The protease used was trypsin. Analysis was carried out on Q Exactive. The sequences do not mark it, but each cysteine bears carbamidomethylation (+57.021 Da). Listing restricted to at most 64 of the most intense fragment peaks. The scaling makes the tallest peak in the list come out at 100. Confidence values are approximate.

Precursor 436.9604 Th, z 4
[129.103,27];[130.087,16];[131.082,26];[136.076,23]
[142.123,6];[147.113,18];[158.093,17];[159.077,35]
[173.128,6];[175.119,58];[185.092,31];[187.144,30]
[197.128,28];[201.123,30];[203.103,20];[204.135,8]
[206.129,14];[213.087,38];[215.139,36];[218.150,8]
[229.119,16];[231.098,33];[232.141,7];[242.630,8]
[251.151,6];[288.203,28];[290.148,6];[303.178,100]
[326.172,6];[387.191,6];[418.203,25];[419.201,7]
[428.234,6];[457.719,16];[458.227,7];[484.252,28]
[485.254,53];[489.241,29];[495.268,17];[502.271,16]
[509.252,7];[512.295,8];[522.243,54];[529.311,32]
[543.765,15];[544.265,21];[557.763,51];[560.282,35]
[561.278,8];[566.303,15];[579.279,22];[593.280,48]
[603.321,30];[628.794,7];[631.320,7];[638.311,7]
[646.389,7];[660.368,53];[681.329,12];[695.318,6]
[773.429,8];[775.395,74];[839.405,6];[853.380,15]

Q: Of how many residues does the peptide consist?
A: The peptide has 15 residues.

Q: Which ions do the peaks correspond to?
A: 175.119 -> y1 +R; 303.178 -> y2 +Q; 418.203 -> y3 +D; 489.241 -> y4 +A; 560.282 -> y5 +A; 631.320 -> y6 +A; 457.719 -> b7(2+); 522.243 -> b8(2+) +E; 557.763 -> b9(2+) +A; 593.280 -> b10(2+) +A; 628.794 -> b11(2+) +A; 158.093 -> y1-NH3

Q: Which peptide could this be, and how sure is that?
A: RDELRDEEAAAADQR, probability 99%

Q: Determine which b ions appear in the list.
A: b7, b8, b9, b10 and b11.

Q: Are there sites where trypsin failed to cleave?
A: Count: 2. Location: after R1 and R5.

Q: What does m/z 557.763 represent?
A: That's b9(2+) at m/z 557.763, in other words the first 9 residues (RDELRDEEA), charge 2+.

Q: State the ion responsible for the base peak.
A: The peak at m/z 303.178 is assigned to y2, which represents the last 2 residues (QR), charge 1+.